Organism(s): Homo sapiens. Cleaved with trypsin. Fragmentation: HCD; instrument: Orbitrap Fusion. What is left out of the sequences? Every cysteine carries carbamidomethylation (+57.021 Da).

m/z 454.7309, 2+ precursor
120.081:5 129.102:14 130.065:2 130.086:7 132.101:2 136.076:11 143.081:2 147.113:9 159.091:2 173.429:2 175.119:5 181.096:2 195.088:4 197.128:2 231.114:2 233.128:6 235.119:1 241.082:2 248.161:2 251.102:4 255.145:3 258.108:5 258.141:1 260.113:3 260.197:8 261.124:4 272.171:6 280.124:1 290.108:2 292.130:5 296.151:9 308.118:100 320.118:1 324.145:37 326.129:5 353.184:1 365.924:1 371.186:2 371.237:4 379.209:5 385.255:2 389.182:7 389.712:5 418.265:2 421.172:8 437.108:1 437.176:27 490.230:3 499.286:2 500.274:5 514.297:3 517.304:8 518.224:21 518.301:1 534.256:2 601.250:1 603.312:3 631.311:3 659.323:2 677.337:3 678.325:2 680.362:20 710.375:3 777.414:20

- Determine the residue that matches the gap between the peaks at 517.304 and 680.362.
  The distance between the peaks is 163.058, which fits the residue mass of tyrosine (Y), 163.063.

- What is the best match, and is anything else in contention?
  - MPYQEIK (confidence 0.99)

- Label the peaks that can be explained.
  * 147.113 = y1
* 260.197 = y2
* 517.304 = y4
* 680.362 = y5
* 777.414 = y6
* 129.102 = y1-H2O
* 130.086 = y1-NH3
* 499.286 = y4-H2O
* 500.274 = y4-NH3
* 389.182 = int. PYQ
* 421.172 = int. YQE
* 518.224 = int. PYQE
* 534.256 = int. YQEI
* 631.311 = int. PYQEI
* 136.076 = imm(Y)

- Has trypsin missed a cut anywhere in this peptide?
  Missed sites: 0.

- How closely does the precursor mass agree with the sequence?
  Calc. m/z 454.7309, error -0.1 ppm.

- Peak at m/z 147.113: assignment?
  The ion y1 gives the peak at m/z 147.113; it corresponds to the last residue (K), charge 1+.

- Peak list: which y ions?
  y1, y2, y4, y5 and y6.